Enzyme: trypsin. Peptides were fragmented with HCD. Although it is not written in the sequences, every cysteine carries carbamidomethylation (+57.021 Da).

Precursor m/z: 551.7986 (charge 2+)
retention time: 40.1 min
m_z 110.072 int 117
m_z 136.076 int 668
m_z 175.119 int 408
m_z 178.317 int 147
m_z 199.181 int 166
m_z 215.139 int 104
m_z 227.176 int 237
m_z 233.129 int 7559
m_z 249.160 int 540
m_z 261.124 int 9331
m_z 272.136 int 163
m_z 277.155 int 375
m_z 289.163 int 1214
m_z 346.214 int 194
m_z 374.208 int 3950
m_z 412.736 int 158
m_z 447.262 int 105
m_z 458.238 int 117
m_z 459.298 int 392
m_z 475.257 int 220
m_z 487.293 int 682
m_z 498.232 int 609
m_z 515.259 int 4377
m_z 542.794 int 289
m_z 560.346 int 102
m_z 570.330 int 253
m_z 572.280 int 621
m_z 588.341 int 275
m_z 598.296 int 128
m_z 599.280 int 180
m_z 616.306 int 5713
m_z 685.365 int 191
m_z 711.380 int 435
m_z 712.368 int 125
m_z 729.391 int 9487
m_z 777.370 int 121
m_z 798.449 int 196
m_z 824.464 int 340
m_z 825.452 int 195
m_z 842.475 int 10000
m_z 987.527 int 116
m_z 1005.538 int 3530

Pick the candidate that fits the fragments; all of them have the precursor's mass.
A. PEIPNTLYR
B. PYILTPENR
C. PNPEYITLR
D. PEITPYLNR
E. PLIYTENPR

Answer: B
Matches among the b and y ions: 2 for A, 11 for B, 2 for C, 3 for D and 6 for E.

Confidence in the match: near certain, 99%
What each peak is:
ion	m/z
y1+	175.119
y2+	289.163
y4+	515.259
y5+	616.306
y6+	729.391
y7+	842.475
y8+	1005.538
b2+	261.124
b3+	374.208
b4+	487.293
b5+	588.341
y2-NH3+	272.136
y4-NH3+	498.232
y5-H2O+	598.296
y5-NH3+	599.280
y6-H2O+	711.380
y6-NH3+	712.368
y7-H2O+	824.464
y7-NH3+	825.452
y7-H2O++	412.736
y8-H2O+	987.527
b5-H2O+	570.330
a2+	233.129
a3+	346.214
a4+	459.298
a5+	560.346
p-H2O++	542.794
IL-CO internal	199.181
LT internal	215.139
IL internal	227.176
YI-CO internal	249.160
YI internal	277.155
immonium Y	136.076